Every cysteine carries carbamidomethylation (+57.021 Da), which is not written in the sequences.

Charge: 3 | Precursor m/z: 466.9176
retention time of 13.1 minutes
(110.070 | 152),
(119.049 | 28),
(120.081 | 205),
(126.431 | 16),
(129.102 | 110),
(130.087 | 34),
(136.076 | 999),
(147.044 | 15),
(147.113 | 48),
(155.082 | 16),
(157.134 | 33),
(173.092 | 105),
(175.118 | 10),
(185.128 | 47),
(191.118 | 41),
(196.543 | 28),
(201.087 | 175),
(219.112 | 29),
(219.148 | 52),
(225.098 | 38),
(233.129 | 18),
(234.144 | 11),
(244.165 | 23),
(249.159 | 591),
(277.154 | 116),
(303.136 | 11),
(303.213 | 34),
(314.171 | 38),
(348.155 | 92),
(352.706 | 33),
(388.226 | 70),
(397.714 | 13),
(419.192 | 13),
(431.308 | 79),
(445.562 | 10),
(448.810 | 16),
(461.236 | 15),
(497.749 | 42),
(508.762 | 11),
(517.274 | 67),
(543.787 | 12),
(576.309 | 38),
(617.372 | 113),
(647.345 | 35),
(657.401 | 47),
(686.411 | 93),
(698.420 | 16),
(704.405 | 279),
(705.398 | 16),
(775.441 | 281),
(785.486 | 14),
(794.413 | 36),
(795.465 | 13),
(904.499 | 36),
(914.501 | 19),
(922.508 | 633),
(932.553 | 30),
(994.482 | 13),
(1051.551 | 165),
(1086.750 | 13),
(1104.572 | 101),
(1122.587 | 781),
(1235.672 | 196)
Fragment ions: 120.081 -> Imm-F | 129.102 -> y1-H2O | 130.087 -> y1-NH3 | 136.076 -> Imm-Y | 147.113 -> y1 | 157.134 -> int(LA-CO) | 173.092 -> int(AE-CO) | 185.128 -> int(LA) | 191.118 -> int(FA-CO) | 201.087 -> int(AE) | 219.112 -> int(FA) | 249.159 -> a2 | 277.154 -> b2 | 303.213 -> y2 | 314.171 -> int(LAE) | 348.155 -> int(AEF) | 352.706 -> y6 2+ | 388.226 -> y7 2+ | 419.192 -> int(AEFA) | 431.308 -> y3 | 461.236 -> int(LAEF) | 517.274 -> y9-H2O 2+ | 617.372 -> y5 | 704.405 -> y6 | 775.441 -> y7 | 904.499 -> y8-H2O | 922.508 -> y8 | 1051.551 -> y9 | 1104.572 -> y10-H2O | 1122.587 -> y10 | 1235.672 -> y11
Top candidate: YLAEFASGEKRK
Probability correct: 99%
Mods: none; Chemical formula: C63H99N17O19; Precursor mass error: +0.5 ppm; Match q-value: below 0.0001; From protein: 14-3-3 domain-containing protein (SMACR_04577, A0A8S9A2I6); Residues: 111-122; Species: Sordaria macrospora; Precursor neutral mass: 1397.731 Da; Order not fixed by the main ion series: G8-E9

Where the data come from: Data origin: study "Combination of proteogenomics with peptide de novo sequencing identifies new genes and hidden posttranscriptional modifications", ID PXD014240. Sample organism: Sordaria macrospora. Experimental condition: strain: R19027 (wild type); genotype: wild type; genome: PRJNA391581; material: mycelium; time: 7 days; medium: BMM liquid medium; method: trypsin digestion, pH 8. Digest: trypsin.